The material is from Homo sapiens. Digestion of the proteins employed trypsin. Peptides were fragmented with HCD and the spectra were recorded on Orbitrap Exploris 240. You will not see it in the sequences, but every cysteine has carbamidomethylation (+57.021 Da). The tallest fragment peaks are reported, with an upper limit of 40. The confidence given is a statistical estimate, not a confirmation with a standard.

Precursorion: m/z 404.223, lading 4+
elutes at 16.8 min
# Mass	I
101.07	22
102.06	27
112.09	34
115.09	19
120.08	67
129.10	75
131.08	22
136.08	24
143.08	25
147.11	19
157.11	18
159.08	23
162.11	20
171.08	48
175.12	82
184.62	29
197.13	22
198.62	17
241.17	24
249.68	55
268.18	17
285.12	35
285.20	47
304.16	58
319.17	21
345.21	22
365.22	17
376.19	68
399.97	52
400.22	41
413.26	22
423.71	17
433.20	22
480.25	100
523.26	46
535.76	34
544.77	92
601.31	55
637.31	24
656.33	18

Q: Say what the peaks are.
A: 175.12 is y1+ | 304.16 is y2+ | 433.20 is y3+ | 423.71 is y6++ | 480.25 is y7++ | 544.77 is y8++ | 601.31 is y9++ | 285.20 is b2+ | 413.26 is b3+ | 157.11 is y1-H2O+ | 535.76 is y8-H2O++ | 656.33 is y10-H2O++ | 268.18 is b2-NH3+ | 198.62 is b3-NH3++ | 399.97 is p-NH3++++ | 101.07 is immonium Q | 102.06 is immonium E | 112.09 is immonium R-NH3 | 400.22 is p-NH3++++ iso1

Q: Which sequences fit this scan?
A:
  RKQLELRQEEER: very strong

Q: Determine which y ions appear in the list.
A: y1, y2, y3, y6, y7, y8 and y9.

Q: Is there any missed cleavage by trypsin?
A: 3 skipped, after R1, K2 and R7.

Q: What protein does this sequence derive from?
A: Non-POU domain-containing octamer-binding protein (NONO, Q15233), residues 337 to 348.